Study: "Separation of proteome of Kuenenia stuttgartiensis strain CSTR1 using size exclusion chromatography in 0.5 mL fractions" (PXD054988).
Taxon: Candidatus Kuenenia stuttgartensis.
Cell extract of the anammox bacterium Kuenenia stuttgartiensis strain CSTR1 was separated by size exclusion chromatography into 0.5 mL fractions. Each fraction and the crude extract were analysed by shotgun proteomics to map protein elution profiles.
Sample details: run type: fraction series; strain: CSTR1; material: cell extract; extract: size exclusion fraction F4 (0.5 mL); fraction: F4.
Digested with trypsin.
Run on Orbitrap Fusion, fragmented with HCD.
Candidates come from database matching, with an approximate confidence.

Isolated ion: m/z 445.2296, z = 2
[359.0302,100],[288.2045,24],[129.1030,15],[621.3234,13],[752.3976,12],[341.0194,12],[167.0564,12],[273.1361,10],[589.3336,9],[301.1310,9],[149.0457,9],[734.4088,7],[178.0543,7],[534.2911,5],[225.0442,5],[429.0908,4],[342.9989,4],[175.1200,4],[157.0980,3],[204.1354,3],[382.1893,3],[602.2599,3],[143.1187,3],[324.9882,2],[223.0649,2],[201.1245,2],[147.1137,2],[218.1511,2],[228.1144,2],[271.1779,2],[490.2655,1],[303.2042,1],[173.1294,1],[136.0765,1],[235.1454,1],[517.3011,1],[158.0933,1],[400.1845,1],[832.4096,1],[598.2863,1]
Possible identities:
1) HYVSDLR - 99%
PTMs: none | Precursor error: -0.8 ppm | Share of listed intensity explained: 26% | Cleavages seen: 5 of 6 | Protein's organism: Kuenenia stuttgartiensis | Neutral mass: 888.445 Da | Stretches of unproven order: S4-D5
Peak annotations: 136.08 = immonium Y, 158.09 = y1-NH3, 175.12 = y1, 271.18 = y2-NH3, 273.14 = a2, 288.20 = y2, 301.13 = b2, 382.19 = b3-H2O, 490.27 = y4, 589.33 = y5, 602.26 = b5, 752.40 = y6